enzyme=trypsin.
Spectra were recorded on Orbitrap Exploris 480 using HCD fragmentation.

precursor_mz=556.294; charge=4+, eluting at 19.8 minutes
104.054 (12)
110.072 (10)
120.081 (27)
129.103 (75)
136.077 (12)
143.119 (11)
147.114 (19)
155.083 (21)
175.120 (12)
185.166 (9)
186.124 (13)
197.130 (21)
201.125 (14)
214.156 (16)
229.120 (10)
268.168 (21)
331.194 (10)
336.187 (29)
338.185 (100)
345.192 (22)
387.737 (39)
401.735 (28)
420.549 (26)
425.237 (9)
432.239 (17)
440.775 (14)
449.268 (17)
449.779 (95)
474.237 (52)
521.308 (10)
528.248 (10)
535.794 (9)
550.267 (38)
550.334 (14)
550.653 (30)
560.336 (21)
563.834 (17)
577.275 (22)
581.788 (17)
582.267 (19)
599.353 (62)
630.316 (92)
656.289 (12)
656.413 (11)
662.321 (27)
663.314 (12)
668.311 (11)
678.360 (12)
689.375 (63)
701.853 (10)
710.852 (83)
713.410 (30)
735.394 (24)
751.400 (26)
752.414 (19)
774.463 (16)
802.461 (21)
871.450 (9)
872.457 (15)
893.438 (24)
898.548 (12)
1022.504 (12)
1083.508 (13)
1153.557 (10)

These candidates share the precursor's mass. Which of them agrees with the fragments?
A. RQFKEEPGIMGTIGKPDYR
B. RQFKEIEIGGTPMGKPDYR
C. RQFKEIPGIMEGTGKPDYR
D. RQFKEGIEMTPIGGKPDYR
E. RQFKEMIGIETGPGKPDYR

The peptide is RQFKEIPGIMEGTGKPDYR (C). Matched b and y fragment ions: 9 for A, 12 for B, 15 for C, 8 for D and 8 for E.

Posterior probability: 99%
Peaks accounted for: 175.120 y(1), 338.185 y(2), 550.267 y(4), 678.360 y(5), 1022.504 y(9), 577.275 y(10)^2, 662.321 y(12)^2, 710.852 y(13)^2, 474.237 y(13)^3, 432.239 b(3), 560.336 b(4), 689.375 b(5), 345.192 b(5)^2, 802.461 b(6), 401.735 b(6)^2, 701.853 y(13)-18^2, 336.187 b(5)-18^2, 735.394 b(13)-18^2, 774.463 a(6), 155.083 internal-PG, 186.124 internal-GK, 268.168 internal-IPG, 528.248 internal-PGIME, 104.054 imm. M, 120.081 imm. F, 136.077 imm. Y